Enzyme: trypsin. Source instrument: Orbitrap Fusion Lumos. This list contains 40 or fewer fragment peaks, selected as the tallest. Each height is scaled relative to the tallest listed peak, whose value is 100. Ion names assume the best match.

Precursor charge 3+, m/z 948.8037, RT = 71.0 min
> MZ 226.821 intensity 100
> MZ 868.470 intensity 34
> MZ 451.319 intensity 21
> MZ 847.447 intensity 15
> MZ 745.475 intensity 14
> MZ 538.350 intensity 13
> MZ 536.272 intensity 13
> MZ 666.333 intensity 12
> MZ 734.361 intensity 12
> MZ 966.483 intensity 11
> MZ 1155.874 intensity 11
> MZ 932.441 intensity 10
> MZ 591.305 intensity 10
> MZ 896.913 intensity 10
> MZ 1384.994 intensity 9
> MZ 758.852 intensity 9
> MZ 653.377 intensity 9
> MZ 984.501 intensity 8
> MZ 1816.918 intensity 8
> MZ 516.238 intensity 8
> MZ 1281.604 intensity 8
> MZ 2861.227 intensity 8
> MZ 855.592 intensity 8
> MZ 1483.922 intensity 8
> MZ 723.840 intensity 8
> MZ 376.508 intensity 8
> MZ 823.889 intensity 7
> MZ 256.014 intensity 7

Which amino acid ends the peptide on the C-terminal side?
Residue: lysine (K).

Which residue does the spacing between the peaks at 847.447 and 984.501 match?
The residue mass of histidine (H) is 137.059, which matches the gap of 137.054.

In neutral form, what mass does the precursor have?
2843.389 Da, where the mass equals 3 times (m/z − 1.00728).

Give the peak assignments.
y1 +K(+304.21) = 451.319, y2 +S = 538.350, y3 +D = 653.377, y5 +SQ = 868.470, b4 = 734.361, b5 +I = 847.447, b6 +H = 984.501, b7(2+) +S = 536.272, b9(2+) +LM(+15.99) = 666.333, b10(2+) +D = 723.840, b13(2+) +SMQ = 896.913, b14(2+) +A = 932.441, b6-18 = 966.483, b11-17(2+) = 758.852

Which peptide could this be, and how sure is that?
(+304.21)-GDQEIHSLM(+15.99)DSMQAISQDSK(+304.21) (0.98)

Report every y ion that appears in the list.
y1, y2, y3 and y5.

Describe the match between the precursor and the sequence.
theoretical_mz=948.8048; error=-1.2 ppm.

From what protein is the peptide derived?
Putative methyl accepting chemotaxis protein (Bd1340, Q6MNB9), residues 293 to 312.

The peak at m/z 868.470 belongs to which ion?
At m/z 868.470 the ion is y5, which denotes the last 5 residues (SQDSK), charge 1+.